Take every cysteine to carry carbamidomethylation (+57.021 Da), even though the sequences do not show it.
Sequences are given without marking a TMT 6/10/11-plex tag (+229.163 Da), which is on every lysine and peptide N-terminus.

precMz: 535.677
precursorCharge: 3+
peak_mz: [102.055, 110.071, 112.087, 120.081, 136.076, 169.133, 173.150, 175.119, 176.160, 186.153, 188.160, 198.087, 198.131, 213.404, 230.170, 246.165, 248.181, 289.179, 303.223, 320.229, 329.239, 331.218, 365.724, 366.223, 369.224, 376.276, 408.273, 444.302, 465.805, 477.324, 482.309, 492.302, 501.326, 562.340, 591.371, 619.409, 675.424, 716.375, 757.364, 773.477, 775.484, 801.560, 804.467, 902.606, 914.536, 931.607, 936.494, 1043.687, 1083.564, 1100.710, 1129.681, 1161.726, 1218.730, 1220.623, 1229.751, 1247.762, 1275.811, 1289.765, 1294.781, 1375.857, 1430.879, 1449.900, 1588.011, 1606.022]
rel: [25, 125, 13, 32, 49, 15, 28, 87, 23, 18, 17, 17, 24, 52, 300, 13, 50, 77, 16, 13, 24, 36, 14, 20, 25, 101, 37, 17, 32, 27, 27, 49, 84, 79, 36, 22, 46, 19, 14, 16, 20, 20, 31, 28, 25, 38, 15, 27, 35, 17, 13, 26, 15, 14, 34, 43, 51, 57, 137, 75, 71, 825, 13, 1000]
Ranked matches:
1. TLKELGEK (prob. 0.90)
Formula: C64[13C]12H132N13[15N]3O20; Theoretical neutral mass: 1604.0117 Da; Cleavages seen: 7 of 7; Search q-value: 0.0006; Order not fixed by the main ion series: none
Ions assigned: [(102.055, "imm E"), (230.170, "whole tag"), (303.223, "a1"), (331.218, "b1"), (376.276, "y1"), (444.302, "b2"), (465.805, "b4++"), (562.340, "y3"), (675.424, "y4"), (801.560, "b3"), (804.467, "y5"), (1043.687, "b5"), (1100.710, "b6"), (1161.726, "y6"), (1229.751, "b7")]

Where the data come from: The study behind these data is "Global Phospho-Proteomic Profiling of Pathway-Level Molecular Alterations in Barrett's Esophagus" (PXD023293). This one is from Homo sapiens. Sample details: material: esophageal biopsy; multiplexed: Barrett's esophagus, paired adjacent normal and non-Barrett's control biopsies. Enzyme used for proteolysis: trypsin. What were the spectra measured on? Q Exactive HF-X. Peaks come from MaxQuant's processed lists, in which most multiply charged fragments are given as 1+.